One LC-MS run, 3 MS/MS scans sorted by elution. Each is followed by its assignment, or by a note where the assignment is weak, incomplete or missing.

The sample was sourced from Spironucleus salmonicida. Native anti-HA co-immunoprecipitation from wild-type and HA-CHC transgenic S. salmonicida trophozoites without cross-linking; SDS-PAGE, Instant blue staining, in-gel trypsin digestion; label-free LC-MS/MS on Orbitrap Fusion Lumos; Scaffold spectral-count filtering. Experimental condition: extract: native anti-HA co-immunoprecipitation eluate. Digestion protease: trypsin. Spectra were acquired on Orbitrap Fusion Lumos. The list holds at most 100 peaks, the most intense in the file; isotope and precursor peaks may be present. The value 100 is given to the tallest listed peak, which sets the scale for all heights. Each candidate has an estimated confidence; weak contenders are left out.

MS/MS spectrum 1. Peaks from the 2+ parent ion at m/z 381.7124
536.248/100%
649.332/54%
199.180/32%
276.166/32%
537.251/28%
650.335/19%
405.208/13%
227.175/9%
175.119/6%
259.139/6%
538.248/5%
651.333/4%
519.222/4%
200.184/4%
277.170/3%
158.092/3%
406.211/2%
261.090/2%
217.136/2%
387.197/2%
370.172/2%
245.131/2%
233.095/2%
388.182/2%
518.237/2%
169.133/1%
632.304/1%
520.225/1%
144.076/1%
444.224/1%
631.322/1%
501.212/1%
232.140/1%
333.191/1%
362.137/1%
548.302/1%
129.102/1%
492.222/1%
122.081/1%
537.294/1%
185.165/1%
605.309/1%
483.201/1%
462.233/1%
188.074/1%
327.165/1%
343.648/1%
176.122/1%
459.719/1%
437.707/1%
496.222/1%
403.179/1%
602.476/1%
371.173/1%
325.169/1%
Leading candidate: LISMNGK (confidence 35%); LIMSNGK (confidence 10%); another sequence or form (confidence 55%)
Precursor neutral mass: 761.410 Da
Peak annotations for the first candidate:
  129.102 y(1)-H2O
  199.180 a(2)
  200.184 a(2) M+1
  227.175 b(2)
  325.169 y(6)^2+
  518.237 y(5)-H2O
  519.222 y(5)-NH3
  520.225 y(5)-NH3 M+1
  536.248 y(5)
  537.251 y(5) M+1
  631.322 y(6)-H2O
  632.304 y(6)-NH3
  649.332 y(6)
  650.335 y(6) M+1
  651.333 y(6) M+2

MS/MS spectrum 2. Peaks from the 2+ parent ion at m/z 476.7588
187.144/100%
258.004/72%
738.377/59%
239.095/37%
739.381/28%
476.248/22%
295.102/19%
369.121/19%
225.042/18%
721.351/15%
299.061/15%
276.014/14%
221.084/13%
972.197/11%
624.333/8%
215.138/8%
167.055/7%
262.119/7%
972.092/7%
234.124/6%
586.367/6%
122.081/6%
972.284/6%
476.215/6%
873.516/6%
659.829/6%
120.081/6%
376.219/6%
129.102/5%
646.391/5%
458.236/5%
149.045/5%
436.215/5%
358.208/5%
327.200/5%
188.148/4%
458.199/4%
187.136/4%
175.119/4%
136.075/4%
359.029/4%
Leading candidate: TINFTQTK (confidence 60%); another sequence or form (confidence 40%)
Precursor neutral mass: 951.503 Da
Peak annotations:
  120.081 F immonium
  129.102 y(1)-H2O
  187.144 a(2)
  188.148 a(2) M+1
  215.138 b(2)
  358.208 y(3)-H2O
  376.219 y(3)
  458.236 b(4)-H2O
  476.248 internal INFT
  624.333 y(5)
  721.351 y(6)-NH3
  738.377 y(6)
  739.381 y(6) M+1

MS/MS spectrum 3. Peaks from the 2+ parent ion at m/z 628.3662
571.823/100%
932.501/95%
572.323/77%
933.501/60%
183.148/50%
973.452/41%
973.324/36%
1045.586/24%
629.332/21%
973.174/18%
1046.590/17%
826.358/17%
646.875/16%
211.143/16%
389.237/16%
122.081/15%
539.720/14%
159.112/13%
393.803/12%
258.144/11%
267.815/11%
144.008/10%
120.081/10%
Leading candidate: IPISNTQILEK (confidence 90%)
Modifications: none
Precursor neutral mass: 1254.718 Da
Residues the ladder does not order: S4-I8, L9-K11
Peak annotations:
  183.148 a(2)
  211.143 b(2)
  258.144 y(2)-H2O
  389.237 y(3)
  571.823 y(10)^2+
  572.323 y(10)^2+ M+1
  932.501 y(8)
  933.501 y(8) M+1
  1045.586 y(9)
  1046.590 y(9) M+1